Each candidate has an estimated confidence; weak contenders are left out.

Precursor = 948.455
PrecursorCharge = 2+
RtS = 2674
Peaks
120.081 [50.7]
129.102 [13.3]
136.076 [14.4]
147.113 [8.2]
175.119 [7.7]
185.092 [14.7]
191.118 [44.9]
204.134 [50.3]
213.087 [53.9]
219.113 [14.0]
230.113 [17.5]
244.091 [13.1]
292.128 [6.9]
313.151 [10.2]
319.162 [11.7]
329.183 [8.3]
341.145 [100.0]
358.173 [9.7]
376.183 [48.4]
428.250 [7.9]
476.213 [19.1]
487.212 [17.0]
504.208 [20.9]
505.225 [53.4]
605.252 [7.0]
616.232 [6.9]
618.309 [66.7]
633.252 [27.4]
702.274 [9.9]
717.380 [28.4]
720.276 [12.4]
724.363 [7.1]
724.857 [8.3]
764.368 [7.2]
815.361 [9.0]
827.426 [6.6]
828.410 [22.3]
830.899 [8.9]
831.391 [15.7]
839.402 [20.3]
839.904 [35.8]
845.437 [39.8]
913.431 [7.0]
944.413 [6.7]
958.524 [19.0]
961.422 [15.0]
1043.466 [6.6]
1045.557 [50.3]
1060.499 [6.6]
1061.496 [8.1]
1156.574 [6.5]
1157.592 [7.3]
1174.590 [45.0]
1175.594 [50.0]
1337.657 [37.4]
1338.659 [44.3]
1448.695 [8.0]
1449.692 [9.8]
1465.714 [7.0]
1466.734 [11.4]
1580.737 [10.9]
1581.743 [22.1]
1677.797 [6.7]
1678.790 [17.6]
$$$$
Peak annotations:
ion	m/z
y1 +K	147.113
y2 +G	204.134
y3 +D	319.162
y4 +G	376.183
y5 +E	505.225
y6 +L	618.309
y7 +V	717.380
y8 +Q	845.437
y9 +I	958.524
y10 +S	1045.557
y11 +E	1174.590
y12 +Y	1337.657
y13 +Q	1465.714
y14 +D	1580.737
y15 +P	1677.797
y15(2+)	839.402
b2 +AF	219.113
y1-H2O	129.102
y4-H2O	358.173
y5-H2O	487.212
y8-H2O	827.426
y8-NH3	828.410
y11-H2O	1156.574
y13-NH3	1448.695
y13-H2O(2+)	724.363
a2	191.118
internal-PD-CO	185.092
internal-PD	213.087
internal-DQ	244.091
internal-QY	292.128
internal-SIQ	329.183
internal-PDQ	341.145
internal-SIQV	428.250
internal-PDQY	504.208
internal-PDQYE	633.252
imm F	120.081
imm Y	136.076
y15(2+) isotope	839.904
y11 isotope	1175.594
y12 isotope	1338.659
y13-NH3 isotope	1449.692
Match: AFPDQYESIQVLEGDGK
Match probability: 0.99
Matched intensity: 82% | Bonds covered: 15 of 16 | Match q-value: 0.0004 | Residues whose order the peaks leave open: A1-F2

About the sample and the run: The biological source of the sample is Olea europaea subsp. europaea. Sample conditions: strain: cultivar Galega vulgar, embryogenic line; material: conditioned culture medium (secretome). Enzyme used for proteolysis: trypsin. The measurements were made on Orbitrap Exploris 240.